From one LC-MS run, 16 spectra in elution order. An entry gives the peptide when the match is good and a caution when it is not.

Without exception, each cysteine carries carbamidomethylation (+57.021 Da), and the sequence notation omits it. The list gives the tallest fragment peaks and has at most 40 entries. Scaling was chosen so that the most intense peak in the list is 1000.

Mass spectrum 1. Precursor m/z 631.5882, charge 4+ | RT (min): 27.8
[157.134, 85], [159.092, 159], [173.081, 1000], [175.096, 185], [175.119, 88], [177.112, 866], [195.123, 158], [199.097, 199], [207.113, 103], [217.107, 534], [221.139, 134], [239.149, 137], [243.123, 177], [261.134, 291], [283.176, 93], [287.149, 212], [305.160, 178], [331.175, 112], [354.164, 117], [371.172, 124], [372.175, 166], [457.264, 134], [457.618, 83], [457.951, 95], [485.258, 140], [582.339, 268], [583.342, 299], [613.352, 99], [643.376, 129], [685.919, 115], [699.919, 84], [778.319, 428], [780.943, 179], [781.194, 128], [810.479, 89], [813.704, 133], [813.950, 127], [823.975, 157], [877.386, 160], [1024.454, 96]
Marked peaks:
778.32 y7+
877.39 y8+ +V
1024.45 y9+ +F
643.38 b13++
699.92 b14++ +I
823.98 b16++ +TF
Leading candidate: VARAGRFGTKGLAITFVSDENDAK (confidence 0.60)

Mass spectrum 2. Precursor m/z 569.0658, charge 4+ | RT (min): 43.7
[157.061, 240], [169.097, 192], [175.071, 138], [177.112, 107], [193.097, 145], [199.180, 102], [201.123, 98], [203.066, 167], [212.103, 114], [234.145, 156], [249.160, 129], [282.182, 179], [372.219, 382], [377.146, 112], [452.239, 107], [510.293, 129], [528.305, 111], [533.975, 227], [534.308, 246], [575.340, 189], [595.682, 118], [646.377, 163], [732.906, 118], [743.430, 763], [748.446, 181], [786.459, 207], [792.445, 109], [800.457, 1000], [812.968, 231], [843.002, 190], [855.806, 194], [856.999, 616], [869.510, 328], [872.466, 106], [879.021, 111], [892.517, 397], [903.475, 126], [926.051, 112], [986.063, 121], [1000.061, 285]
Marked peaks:
748.45 y12++
812.97 y13++ +E
869.51 y14++ +L
926.05 y15++ +I
203.07 b2+ +SD
175.07 a2+
Leading candidate: SDGYILEGKELEFYLKKIK (confidence 0.90)

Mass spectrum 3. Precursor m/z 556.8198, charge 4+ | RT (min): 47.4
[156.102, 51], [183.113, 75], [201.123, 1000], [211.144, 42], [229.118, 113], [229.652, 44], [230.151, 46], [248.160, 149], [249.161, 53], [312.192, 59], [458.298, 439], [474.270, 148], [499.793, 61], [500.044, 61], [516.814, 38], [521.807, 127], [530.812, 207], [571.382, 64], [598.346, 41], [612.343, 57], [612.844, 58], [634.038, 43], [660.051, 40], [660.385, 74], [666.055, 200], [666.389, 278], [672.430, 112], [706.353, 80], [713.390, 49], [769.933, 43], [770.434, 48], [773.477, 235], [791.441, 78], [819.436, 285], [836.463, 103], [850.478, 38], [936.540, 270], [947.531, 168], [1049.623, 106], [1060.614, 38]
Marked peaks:
248.16 y2+ +TK
458.30 y4+ +PL
229.65 y4++
571.38 y5+ +L
672.43 y6+ +T
773.48 y7+ +T
936.54 y8+ +Y
1049.62 y9+ +L
666.06 y17+++
499.79 y17++++
229.12 b2+ +DL
230.15 y2-H2O+
201.12 a2+
211.14 int(LP)
312.19 int(LPT)
706.35 int(PTTRSY)
500.04 y17++++ isotope
666.39 y17+++ isotope
Leading candidate: DLPTTRSYLKLYTTLPLTK (confidence 0.90)

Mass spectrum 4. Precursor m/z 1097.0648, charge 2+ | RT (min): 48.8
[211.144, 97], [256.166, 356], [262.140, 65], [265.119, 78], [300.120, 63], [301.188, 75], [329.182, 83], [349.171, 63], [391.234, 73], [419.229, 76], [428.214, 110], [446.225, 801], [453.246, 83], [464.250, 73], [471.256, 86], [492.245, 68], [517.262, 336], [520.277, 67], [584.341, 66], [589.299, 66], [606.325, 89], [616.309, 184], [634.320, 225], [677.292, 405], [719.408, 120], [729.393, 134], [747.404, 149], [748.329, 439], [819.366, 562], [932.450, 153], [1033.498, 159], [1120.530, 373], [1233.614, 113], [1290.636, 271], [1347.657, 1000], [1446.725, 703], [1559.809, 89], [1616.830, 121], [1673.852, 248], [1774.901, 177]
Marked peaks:
262.14 y2+ +DK
349.17 y3+ +S
446.23 y4+ +P
517.26 y5+ +A
677.29 y6+ +C
748.33 y7+ +A
819.37 y8+ +A
932.45 y9+ +I
1033.50 y10+ +T
1120.53 y11+ +S
1233.61 y12+ +L
1290.64 y13+ +G
1347.66 y14+ +G
1446.73 y15+ +V
1559.81 y16+ +I
1616.83 y17+ +G
1673.85 y18+ +G
1774.90 y19+ +T
256.17 b3+ +AAL
419.23 b4+ +Y
520.28 b5+ +T
634.32 b7+ +GG
747.40 b8+ +I
428.21 y4-H2O+
616.31 b7-H2O+
729.39 b8-H2O+
391.23 a4+
606.33 a7+
719.41 a8+
265.12 int(YT)
300.12 int(PSD)
329.18 int(TGGI)
Leading candidate: AALYTGGIVGGLSTIAACAPSDK (confidence 0.99)

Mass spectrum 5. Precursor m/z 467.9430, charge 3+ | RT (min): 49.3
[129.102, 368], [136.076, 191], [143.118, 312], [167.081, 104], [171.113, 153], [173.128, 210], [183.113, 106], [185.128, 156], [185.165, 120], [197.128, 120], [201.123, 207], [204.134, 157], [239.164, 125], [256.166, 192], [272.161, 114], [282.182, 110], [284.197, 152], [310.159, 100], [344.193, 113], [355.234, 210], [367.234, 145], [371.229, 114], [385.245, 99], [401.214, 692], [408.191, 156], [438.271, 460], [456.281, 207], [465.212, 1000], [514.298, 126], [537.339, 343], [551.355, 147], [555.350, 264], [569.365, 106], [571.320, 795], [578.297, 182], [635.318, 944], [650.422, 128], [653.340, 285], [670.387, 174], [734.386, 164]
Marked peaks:
204.13 y2+ +GK
408.19 y4+ +GM[+15.9949]
465.21 y5+ +G
578.30 y6+ +I
635.32 y7+ +G
734.39 y8+ +V
201.12 b2+ +VT
371.23 b4+ +VA
555.35 b6+ +LA
129.10 y1-H2O+
344.19 y4-CH4SO+
401.21 y5-CH4SO+
514.30 y6-CH4SO+
571.32 y7-CH4SO+
670.39 y8-CH4SO+
183.11 b2-H2O+
282.18 b3-H2O+
537.34 b6-H2O+
650.42 b7-H2O+
173.13 a2+
143.12 int(VA-CO)
171.11 int(VA)
185.13 int(AL)
256.17 int(ALA)
272.16 int(TVA)
284.20 int(VAL)
355.23 int(VALA)
385.25 int(TVAL)
Leading candidate: VTVALALVGIGGM[+15.9949]GK (confidence 0.99)

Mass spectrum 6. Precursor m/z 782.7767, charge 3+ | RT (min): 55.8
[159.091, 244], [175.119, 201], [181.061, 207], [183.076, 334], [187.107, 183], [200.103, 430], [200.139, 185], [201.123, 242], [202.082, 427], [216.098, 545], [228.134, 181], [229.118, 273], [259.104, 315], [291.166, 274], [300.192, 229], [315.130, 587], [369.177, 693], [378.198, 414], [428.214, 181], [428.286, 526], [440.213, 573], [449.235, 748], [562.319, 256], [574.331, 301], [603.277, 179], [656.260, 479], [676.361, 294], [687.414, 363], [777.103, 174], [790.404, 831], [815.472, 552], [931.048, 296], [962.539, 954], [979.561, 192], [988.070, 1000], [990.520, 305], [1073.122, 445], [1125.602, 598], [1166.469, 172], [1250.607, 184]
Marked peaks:
931.05 y17++
988.07 y18++ +N
1073.12 y20++ +GI
202.08 b2+ +NS
259.10 b3+ +G
979.56 y18-NH3++
777.10 prec-NH3+++
Leading candidate: NSGINSTIIRGICKVIGTTITK (confidence 0.60)

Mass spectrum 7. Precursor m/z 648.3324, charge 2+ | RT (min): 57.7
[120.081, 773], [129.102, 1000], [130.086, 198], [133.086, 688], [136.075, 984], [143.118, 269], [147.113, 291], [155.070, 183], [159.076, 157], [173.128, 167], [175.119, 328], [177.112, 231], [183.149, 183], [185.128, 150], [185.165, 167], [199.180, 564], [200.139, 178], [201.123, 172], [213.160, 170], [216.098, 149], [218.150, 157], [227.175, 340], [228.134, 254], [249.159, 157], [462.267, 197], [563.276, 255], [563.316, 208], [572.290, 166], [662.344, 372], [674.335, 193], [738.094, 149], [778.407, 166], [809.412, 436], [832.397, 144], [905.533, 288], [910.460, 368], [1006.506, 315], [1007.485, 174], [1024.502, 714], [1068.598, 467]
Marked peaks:
175.12 y1+ +R
563.28 y4+ +AMW
662.34 y5+ +V
809.41 y6+ +F
910.46 y7+ +T
1024.50 y8+ +N
159.08 b2+ +SA
1007.49 y8-NH3+
120.08 imm. F
Leading candidate: SAINTFVAMWR (confidence 0.99)

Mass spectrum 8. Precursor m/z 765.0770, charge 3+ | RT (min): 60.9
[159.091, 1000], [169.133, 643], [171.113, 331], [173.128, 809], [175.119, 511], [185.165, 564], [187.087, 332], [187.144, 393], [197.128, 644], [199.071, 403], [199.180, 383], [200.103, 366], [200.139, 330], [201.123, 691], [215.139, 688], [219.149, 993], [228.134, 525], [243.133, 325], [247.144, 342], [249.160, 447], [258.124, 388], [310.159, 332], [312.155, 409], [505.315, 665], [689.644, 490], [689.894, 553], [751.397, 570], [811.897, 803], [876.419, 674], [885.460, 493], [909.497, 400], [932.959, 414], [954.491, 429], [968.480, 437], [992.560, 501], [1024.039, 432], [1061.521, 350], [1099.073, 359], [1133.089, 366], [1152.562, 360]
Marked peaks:
173.13 y3++ +VVK
909.50 y17++
1024.04 y19++ +ND
247.14 b2+ +VF
219.15 a2+
Leading candidate: VFNDSGEIESIIM[+15.9949]LGQKAVVK (confidence 0.60)

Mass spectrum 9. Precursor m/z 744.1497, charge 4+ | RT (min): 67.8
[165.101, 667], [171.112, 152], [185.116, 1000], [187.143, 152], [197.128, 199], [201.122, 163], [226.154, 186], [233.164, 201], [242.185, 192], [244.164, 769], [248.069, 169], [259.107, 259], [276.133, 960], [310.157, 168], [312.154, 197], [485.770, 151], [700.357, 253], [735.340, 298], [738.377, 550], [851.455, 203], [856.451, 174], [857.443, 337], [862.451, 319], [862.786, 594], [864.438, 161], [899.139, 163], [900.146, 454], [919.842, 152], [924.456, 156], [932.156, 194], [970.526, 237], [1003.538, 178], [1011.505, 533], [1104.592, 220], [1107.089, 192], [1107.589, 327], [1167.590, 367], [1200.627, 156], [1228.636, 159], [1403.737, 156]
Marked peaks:
244.16 y2+ +PK
864.44 y7+
1011.51 y8+ +F
1167.59 y10+ +GV
1107.09 y19++
862.45 y23+++
900.15 y24+++ +L
276.13 b2+ +FQ
856.45 b23+++
226.15 y2-H2O+
259.11 b2-NH3+
862.79 y23+++ isotope
1107.59 y19++ isotope
Leading candidate: FQLGESVSIVRYLADKGVFSEQLYPK (confidence 0.90)

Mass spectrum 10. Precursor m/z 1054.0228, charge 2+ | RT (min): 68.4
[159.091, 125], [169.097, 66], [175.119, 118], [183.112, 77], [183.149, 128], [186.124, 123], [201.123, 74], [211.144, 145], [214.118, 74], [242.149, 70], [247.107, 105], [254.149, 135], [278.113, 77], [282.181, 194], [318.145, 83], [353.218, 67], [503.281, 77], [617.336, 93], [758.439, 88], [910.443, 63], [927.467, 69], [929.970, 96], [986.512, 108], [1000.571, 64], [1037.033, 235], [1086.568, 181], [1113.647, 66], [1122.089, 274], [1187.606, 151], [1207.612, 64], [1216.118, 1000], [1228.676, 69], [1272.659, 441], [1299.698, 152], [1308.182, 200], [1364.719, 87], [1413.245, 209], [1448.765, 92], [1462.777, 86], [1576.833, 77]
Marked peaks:
503.28 y5+
758.44 y8+ +ALA
1000.57 y10+ +EI
1113.65 y11+ +I
1228.68 y12+ +D
1462.78 y14+ +YA
1576.83 y15+ +N
214.12 b2+ +NV
186.12 a2+
Leading candidate: NVEGMNYADIEIALAGLADK (confidence 0.90)

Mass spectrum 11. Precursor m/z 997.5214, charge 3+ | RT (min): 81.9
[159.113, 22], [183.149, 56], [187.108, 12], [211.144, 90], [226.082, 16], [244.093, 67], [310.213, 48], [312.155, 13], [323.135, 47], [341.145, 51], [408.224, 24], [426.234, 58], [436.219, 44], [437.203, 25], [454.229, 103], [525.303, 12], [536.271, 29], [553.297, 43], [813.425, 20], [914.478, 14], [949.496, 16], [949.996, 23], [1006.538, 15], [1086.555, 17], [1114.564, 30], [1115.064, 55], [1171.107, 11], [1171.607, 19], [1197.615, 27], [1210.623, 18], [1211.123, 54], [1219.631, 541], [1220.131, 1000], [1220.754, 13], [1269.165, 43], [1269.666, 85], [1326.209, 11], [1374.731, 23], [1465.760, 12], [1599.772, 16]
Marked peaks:
1197.62 y10+
949.50 y18++
1114.56 y21++ +GCL
1171.11 y22++ +L
1219.63 y23++ +P
1269.17 y24++ +V
244.09 b2+ +EN
341.15 b3+ +P
454.23 b4+ +L
553.30 b5+ +V
1465.76 y13-NH3+
1210.62 y23-H2O++
1211.12 y23-NH3++
226.08 b2-H2O+
323.14 b3-H2O+
436.22 b4-H2O+
437.20 b4-NH3+
536.27 b5-NH3+
426.23 a4+
525.30 a5+
183.15 int(PL-CO)
211.14 int(PL)
310.21 int(PLV)
950.00 y18++ isotope
1115.06 y21++ isotope
1171.61 y22++ isotope
1220.13 y23++ isotope
1269.67 y24++ isotope
Leading candidate: ENPLVPLGCLATTAALTAGLYNFRTGNR (confidence 0.90)

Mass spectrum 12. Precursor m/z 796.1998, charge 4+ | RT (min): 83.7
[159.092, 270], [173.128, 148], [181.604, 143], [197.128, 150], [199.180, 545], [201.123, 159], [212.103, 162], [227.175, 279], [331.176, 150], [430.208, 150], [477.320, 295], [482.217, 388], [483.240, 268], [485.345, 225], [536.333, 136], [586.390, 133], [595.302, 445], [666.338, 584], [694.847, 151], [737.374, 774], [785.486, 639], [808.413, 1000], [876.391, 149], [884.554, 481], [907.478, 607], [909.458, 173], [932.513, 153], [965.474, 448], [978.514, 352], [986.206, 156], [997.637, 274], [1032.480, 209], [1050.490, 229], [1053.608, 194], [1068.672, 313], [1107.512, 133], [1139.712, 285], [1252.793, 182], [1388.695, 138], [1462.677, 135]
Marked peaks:
485.35 y4+
586.39 y5+ +T
785.49 y7+ +AQ
884.55 y8+ +V
997.64 y9+ +L
1068.67 y10+ +A
1139.71 y11+ +A
1252.79 y12+ +L
227.18 b2+ +LL
199.18 a2+
159.09 imm. W
Leading candidate: LLGQQSIQHGNEPLVWELAALVAQTPLKK (confidence 0.90)
Likely co-fragmented peptide: LDAGTFGTMGVGPGFAVAAALFCR/3 at m/z 796.06, with y3+ 482.22, y4+ 595.30, y5+ 666.34, y6+ 737.37, y7+ 808.41, y8+ 907.48, y9+ 978.51, b11+ 1050.49, b12+ 1107.51

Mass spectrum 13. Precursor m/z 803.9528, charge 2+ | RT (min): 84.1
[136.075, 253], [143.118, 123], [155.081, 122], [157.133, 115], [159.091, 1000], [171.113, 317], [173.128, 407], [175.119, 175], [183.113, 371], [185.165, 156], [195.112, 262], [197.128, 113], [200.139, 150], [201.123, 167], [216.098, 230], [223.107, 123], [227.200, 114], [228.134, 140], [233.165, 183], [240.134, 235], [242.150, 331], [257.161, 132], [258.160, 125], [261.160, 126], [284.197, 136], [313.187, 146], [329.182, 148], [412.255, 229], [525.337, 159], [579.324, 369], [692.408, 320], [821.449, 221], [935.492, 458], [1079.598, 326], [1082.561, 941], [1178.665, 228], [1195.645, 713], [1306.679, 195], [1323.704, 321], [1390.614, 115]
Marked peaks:
175.12 y1+ +R
579.32 y5+
692.41 y6+ +I
821.45 y7+ +E
935.49 y8+ +N
1082.56 y9+ +F
1195.65 y10+ +L
1323.70 y11+ +Q
171.11 b2+ +VA
284.20 b3+ +I
412.26 b4+ +Q
525.34 b5+ +L
1306.68 y11-NH3+
143.12 a2+
173.13 int(SI-CO)
183.11 int(SI-H2O)
201.12 int(SI)
233.17 int(LF-CO)
242.15 int(IQ)
261.16 int(LF)
313.19 int(AIQ)
Leading candidate: VAIQLFNEIGSIFR (confidence 0.99)

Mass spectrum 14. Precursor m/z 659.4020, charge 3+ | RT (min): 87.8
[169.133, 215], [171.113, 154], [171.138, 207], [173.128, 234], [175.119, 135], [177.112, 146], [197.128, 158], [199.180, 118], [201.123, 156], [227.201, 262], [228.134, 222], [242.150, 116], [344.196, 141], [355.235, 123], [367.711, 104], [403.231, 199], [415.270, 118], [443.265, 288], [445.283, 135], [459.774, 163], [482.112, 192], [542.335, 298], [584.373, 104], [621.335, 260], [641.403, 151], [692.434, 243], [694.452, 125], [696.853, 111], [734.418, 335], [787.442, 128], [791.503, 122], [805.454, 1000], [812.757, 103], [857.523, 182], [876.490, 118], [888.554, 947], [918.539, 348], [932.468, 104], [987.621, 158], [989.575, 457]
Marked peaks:
692.43 y6+
791.50 y7+ +V
888.55 y8+ +P
987.62 y9+ +V
621.34 b6+
734.42 b7+ +L
367.71 b7++
805.45 b8+ +A
403.23 b8++
918.54 b9+ +L
459.77 b9++
989.58 b10+ +A
787.44 b8-H2O+
169.13 int(VP-CO)
171.11 int(LG)
173.13 int(VT-CO)
197.13 int(VP)
201.12 int(VT)
242.15 int(GLA)
344.20 int(PVF)
355.24 int(LGLA)
443.27 int(VPVF)
445.28 int(VFVV)
542.34 int(PVFVV)
641.40 int(PVFVVV)
Leading candidate: EHLGLALALAVPVFVVVTK (confidence 0.90)

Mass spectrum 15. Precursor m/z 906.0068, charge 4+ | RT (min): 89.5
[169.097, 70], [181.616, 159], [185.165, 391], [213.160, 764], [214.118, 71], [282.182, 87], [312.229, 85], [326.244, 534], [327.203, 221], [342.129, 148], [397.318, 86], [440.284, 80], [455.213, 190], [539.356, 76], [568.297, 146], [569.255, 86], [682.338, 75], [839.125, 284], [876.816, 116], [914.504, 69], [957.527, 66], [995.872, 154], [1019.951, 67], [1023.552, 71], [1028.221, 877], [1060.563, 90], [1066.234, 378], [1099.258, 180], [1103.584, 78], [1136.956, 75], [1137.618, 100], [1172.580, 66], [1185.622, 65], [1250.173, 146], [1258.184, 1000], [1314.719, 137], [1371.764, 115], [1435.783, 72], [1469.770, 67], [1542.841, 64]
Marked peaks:
1258.18 y23++
839.13 y23+++
1314.72 y24++ +L
876.82 y24+++
914.50 y25+++ +L
1435.78 y26++ +E
957.53 y26+++
995.87 y27+++ +D
1028.22 y28+++ +P
1066.23 y29+++ +N
1099.26 y30+++ +V
1136.96 y31+++ +L
213.16 b2+ +LV
326.24 b3+ +L
539.36 b5+ +VN
1250.17 b23-NH3++
1542.84 b28-H2O++
185.17 a2+
214.12 int(VN)
312.23 int(VLV)
327.20 int(LVN)
342.13 int(PDE)
455.21 int(PDEL)
568.30 int(PDELL)
Leading candidate: LVLVNPDELLPQLQQALRSESATMRTVVVSSVK (confidence 0.90)

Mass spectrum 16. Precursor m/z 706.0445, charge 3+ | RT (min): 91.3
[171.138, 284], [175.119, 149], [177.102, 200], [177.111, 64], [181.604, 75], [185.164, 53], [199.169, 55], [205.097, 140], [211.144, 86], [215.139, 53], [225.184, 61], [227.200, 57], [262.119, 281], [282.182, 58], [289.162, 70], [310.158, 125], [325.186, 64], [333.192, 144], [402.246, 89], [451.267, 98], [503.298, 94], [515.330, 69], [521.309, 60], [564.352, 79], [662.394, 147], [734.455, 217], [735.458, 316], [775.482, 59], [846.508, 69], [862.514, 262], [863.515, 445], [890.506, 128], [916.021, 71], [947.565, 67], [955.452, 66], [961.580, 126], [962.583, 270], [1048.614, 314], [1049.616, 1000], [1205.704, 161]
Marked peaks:
175.12 y1+ +R
289.16 y3+ +GG
402.25 y4+ +I
515.33 y5+ +L
662.39 y6+ +F
775.48 y7+ +I
947.57 y9+ +TA
Leading candidate: SAPLFSFSFGQTAIFLIGGR (confidence 0.90)
Likely co-fragmented peptide: GFGVSVQGIIIYR/2 at m/z 704.90, with b2+ 205.10, b3+ 262.12, y3+ 451.27, y4+ 564.35, y6+ 734.46, y7+ 862.51, y8+ 961.58, y9+ 1048.61

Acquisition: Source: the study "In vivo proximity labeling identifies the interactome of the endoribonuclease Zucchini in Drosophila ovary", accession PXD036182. The sample was prepared from Drosophila melanogaster. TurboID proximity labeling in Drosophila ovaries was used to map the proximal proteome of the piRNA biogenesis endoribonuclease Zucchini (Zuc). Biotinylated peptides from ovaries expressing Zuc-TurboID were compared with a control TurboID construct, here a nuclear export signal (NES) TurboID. Proteins were digested with trypsin. The peptide ions were fragmented by HCD; the mass spectrometer was Orbitrap Eclipse.